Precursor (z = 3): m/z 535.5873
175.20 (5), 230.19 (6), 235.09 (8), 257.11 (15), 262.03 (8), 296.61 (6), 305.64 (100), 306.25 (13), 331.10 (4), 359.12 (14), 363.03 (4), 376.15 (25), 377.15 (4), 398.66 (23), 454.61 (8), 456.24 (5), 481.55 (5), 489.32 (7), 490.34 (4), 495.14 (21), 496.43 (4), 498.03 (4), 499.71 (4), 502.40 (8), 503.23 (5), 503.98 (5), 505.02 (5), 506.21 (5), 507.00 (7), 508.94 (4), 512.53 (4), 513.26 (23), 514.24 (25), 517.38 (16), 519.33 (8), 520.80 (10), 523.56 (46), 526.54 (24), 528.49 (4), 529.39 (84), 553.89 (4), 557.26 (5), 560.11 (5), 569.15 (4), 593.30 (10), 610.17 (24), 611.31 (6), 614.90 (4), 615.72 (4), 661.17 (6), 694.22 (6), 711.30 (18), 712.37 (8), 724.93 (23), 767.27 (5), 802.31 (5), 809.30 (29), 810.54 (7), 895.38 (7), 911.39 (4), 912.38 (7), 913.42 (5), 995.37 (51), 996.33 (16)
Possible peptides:
* (tmt)-FSETDADPHNSR | confident
Modifications: a TMT 6/10/11-plex tag on the N-terminus; Formula: C64[13C]4H102N19[15N]O25; Precursor error: -1.8 ppm; Share of listed intensity explained: 56%; Backbone bonds with an ion: 9 of 11; Measured neutral mass: 1603.740 Da; Order taken from the database: S2-E3, A6-D7
Annotated peaks: 175.20 y(1); 257.11 y(4)(2+); 262.03 y(2); 305.64 y(5)(2+); 359.12 y(3)-17; 376.15 y(3); 398.66 y(7)(2+); 456.24 y(8)(2+); 495.14 y(4)-18; 513.26 y(4); 529.39 p-18(3+); 593.30 b(3); 610.17 y(5); 611.31 y(5) isotope; 614.90 y(11)(2+); 694.22 b(4); 809.30 b(5); 911.39 y(8); 995.37 b(7); 996.33 b(7) isotope

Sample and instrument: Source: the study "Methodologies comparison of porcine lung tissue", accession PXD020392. The analysed material came from Sus scrofa domesticus. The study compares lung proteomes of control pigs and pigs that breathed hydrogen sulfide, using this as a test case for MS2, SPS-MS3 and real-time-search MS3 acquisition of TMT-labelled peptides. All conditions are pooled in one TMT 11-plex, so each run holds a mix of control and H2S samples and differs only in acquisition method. Sample conditions: material: lung tissue; tmt mix: control and hydrogen sulfide inhalation lung samples; fraction: fraction 4. The digestion used trypsin. Instrument and fragmentation method: Orbitrap Fusion Lumos, CID. Fragment masses are of low resolution, good to about 0.5 m/z.